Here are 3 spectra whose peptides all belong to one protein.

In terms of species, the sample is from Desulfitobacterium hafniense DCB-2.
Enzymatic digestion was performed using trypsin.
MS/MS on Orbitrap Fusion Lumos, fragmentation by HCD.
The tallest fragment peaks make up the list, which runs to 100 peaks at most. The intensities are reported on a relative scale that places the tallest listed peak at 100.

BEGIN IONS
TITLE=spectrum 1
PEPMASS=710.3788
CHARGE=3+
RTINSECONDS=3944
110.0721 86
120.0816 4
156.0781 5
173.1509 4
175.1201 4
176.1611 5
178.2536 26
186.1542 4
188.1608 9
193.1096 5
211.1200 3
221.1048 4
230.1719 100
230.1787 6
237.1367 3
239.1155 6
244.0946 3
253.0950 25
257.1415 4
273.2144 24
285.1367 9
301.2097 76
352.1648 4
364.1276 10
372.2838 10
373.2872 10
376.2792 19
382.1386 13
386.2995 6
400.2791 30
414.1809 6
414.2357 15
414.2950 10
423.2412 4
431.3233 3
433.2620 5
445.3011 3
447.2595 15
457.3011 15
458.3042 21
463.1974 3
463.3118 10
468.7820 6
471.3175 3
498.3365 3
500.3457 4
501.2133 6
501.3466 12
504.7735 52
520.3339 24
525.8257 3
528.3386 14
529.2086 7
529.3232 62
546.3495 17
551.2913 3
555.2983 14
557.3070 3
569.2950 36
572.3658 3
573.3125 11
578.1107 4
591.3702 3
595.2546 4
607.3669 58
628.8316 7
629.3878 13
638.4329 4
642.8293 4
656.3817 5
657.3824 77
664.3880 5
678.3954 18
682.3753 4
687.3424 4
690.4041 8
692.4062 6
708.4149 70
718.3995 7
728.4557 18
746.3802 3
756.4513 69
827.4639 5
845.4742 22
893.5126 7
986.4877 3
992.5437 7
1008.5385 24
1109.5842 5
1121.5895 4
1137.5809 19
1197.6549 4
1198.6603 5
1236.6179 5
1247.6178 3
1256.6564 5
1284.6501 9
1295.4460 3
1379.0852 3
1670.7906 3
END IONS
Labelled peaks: 376.2792: y1, 463.3118: y2, 520.3339: y3, 607.3669: y4, 708.4149: y5, 845.4742: y6, 423.2412: y6^2+, 992.5437: y7, 1121.5895: y8, 1236.6179: y9, 687.3424: y10^2+, 301.2097: b1, 414.2950: b2, 529.3232: b3, 657.3824: b4, 756.4513: b5, 893.5126: b6, 447.2595: b6^2+, 1008.5385: b7, 504.7735: b7^2+, 1137.5809: b8, 569.2950: b8^2+, 1284.6501: b9, 642.8293: b9^2+, 445.3011: y2-18, 690.4041: y5-18, 827.4639: y6-18, 414.2357: y6-18^2+, 273.2144: a1, 386.2995: a2, 629.3878: a4, 728.4557: a5, 1109.5842: a8, 1256.6564: a9, 211.1200: HT-28 internal, 221.1048: HT-18 internal, 237.1367: VH internal, 239.1155: HT internal, 244.0946: DQ internal, 253.0950: HD internal, 257.1415: FH-28 internal, 285.1367: FH internal, 352.1648: VHD internal, 364.1276: HDE-18 internal, 382.1386: HDE internal, 414.1809: EFH internal, 529.2086: HDEF internal, 110.0721: H immonium, 120.0816: F immonium, 230.1719: tag ion
Putative peptide: (+229.16)-AIDQVHDEFHTSGSK(+229.16)
ID confidence: 99%
Could also be: none

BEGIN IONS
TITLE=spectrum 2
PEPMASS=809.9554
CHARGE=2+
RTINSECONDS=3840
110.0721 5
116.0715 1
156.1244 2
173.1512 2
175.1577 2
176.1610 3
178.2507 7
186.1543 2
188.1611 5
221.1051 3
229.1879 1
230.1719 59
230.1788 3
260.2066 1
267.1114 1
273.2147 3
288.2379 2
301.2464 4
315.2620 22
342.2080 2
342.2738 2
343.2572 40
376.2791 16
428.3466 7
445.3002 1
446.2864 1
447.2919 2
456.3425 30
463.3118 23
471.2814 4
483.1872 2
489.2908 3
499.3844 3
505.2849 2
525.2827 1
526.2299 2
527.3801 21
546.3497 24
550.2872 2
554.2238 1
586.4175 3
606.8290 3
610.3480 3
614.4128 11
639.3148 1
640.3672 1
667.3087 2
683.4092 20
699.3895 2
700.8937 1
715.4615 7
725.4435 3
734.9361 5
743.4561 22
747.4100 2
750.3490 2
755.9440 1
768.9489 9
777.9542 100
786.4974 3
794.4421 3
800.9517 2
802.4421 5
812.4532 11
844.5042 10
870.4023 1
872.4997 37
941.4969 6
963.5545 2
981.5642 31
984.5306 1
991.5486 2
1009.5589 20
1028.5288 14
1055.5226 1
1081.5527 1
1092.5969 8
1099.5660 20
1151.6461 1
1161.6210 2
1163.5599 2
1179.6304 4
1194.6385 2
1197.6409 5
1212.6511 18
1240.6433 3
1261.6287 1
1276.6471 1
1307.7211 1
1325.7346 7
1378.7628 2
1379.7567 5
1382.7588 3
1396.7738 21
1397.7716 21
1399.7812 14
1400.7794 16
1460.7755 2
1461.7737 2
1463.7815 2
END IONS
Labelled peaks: 376.2791: y1, 463.3118: y2, 610.3480: y3, 747.4100: y4, 1163.5599: y8, 1276.6471: y9, 343.2572: b1, 456.3425: b2, 527.3801: b3, 614.4128: b4, 743.4561: b5, 872.4997: b6, 1009.5589: b7, 505.2849: b7^2+, 445.3002: y2-18, 446.2864: y2-17, 546.3497: y3-64, 683.4092: y4-64, 812.4532: y5-64, 941.4969: y6-64, 1028.5288: y7-64, 1099.5660: y8-64, 1212.6511: y9-64, 725.4435: b5-18, 991.5486: b7-18, 1092.5969: b8-64, 1179.6304: b9-64, 315.2620: a1, 428.3466: a2, 499.3844: a3, 586.4175: a4, 715.4615: a5, 844.5042: a6, 981.5642: a7, 777.9542: precursor-64^2+, 800.9517: precursor-18^2+, 483.1872: SEEH internal, 110.0721: H immonium, 230.1719: tag ion
Putative peptide: (+229.16)-LLASEEHM(+15.99)SK(+229.16)
ID confidence: 99%
Could also be: none

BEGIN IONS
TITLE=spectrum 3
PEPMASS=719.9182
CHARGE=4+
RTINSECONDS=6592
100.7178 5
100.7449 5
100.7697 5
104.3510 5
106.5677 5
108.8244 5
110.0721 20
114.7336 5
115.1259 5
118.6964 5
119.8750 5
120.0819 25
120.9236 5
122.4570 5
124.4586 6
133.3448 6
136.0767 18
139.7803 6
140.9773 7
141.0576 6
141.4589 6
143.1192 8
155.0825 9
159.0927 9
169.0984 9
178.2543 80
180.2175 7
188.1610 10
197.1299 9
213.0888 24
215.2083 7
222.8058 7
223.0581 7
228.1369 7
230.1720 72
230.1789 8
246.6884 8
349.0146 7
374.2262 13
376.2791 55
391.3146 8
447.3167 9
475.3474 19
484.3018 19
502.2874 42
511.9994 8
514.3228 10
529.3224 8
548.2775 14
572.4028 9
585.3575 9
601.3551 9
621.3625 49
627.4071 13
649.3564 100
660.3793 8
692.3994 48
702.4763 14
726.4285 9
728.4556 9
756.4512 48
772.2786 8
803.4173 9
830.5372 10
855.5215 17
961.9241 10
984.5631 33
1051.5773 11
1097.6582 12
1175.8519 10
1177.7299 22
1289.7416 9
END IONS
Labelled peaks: 376.2791: y1, 475.3474: y2, 702.4763: y4, 830.5372: y5, 484.3018: y6^2+, 1177.7299: y8, 514.3228: b3, 627.4071: b4, 756.4512: b5, 855.5215: b6, 984.5631: b7, 1097.6582: b8, 728.4556: a5, 110.0721: H immonium, 136.0767: Y immonium, 230.1720: tag ion
Putative peptide: (+229.16)-LNGLEVELPDVQYPIHQNLVK(+229.16)
ID confidence: 99%
Could also be: none

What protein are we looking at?
Methyl-accepting chemotaxis sensory transducer (Dhaf_2177, B8FSK0).

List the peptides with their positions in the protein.
LNGLEVELPDVQYPIHQNLVK (23-43), LLASEEHMSK (48-57), AIDQVHDEFHTSGSK (424-438).

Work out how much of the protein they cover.
Coverage by residue: 46 of 493 (9%).